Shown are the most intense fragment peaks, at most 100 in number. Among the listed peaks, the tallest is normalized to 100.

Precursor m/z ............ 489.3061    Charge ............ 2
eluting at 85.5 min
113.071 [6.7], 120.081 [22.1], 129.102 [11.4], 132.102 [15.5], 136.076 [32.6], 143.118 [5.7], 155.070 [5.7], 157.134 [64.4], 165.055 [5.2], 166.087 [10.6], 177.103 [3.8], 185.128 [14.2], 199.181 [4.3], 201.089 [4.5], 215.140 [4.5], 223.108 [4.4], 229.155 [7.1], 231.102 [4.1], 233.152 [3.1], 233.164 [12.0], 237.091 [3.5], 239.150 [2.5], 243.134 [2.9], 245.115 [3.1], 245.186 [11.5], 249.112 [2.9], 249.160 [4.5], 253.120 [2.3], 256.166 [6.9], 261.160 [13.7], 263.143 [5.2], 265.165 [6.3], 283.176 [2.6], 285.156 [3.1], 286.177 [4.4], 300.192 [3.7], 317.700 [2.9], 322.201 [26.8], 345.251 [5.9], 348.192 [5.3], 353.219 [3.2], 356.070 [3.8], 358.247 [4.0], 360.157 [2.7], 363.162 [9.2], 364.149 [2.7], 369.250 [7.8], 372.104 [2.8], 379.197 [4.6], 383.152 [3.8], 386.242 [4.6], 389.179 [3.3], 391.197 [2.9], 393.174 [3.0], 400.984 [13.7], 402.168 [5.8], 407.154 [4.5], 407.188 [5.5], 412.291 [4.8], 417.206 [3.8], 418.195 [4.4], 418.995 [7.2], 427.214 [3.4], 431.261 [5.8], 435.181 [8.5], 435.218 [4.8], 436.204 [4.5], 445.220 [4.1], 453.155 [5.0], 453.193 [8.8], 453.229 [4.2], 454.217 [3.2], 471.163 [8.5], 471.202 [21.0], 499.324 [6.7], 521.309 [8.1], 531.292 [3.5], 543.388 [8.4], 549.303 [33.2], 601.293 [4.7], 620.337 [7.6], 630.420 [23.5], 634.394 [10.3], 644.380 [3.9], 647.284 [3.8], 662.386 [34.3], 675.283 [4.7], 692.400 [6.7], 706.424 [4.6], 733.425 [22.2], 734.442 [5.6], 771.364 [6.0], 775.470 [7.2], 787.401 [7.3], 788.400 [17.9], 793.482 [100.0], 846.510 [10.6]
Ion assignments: y1 = 132.102; y2 = 245.186; y5 = 543.388; y6 = 630.420; y7 = 793.482; b2 = 185.128; b3 = 348.192; b6 = 620.337; b7 = 733.425; b8 = 846.510; y7-H2O = 775.470; a2 = 157.134; int YSK = 379.197; int SKGI = 386.242; int KGIL = 412.291; imm Y = 136.076
Candidates:
#1 ALYSKGILL (confidence 0.99)
Mods: none
Backbone bonds with an ion: 6 of 8
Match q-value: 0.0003
From protein: Nuclear pore complex protein Nup155 (NUP155, O75694)
Location: 411-419
Taxon: Homo sapiens
Stretches of unproven order: A1-L2, K5-G6

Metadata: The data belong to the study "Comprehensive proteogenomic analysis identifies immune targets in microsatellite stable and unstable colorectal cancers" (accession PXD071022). Taxonomy: Homo sapiens. Conditions of this sample: material: primary tumor tissue (rectum); clinical group: rectum adenocarcinoma; extract: HLA class I peptides (W6/32 immunoprecipitation). Enzyme: none (no digestion step). Mass spectrometer: Orbitrap Ascend.